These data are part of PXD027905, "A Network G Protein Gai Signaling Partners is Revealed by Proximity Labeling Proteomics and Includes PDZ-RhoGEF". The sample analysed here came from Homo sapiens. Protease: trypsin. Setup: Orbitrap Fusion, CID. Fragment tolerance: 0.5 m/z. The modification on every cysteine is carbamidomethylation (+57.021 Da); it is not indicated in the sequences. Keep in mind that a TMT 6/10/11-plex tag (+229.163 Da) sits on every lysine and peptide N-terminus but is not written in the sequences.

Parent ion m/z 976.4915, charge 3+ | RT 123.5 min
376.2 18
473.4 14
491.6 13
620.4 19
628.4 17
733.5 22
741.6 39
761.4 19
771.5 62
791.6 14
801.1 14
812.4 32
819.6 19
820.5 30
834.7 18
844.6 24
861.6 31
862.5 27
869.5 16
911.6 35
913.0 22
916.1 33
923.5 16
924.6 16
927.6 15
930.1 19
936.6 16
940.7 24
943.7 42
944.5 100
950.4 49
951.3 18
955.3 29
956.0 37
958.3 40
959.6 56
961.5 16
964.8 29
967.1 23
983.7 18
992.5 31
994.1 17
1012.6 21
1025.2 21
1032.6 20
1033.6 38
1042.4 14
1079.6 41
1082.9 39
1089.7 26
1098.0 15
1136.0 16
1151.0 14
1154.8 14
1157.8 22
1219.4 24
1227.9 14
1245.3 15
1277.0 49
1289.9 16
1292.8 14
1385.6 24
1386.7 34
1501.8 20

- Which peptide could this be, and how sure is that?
  NNVAIAVTYNHDGSYSMQIEDK
Match confidence: 99%

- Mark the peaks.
  376.2 -> y1, 620.4 -> y3, 628.4 -> b4, 733.5 -> y4, 741.6 -> b5, 771.5 -> b12++, 812.4 -> b6, 834.7 -> b14-H2O++, 861.6 -> y5, 911.6 -> b7, 916.1 -> b15-H2O++, 958.3 -> y14++, 959.6 -> b16-H2O++, 992.5 -> y6, 1012.6 -> b8, 1025.2 -> b17-H2O++, 1079.6 -> y7, 1098.0 -> b18++, 1151.0 -> y18++, 1154.8 -> b19++, 1219.4 -> b20++, 1277.0 -> b21++, 1292.8 -> y21++, 1386.7 -> y10, 1501.8 -> y11

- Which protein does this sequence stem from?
  Methylcrotonoyl-CoA carboxylase subunit alpha, mitochondrial (MCCC1, Q96RQ3), residues 560 to 581.

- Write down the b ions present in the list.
  b4, b5, b6, b7, b8, b12, b18, b19, b20 and b21.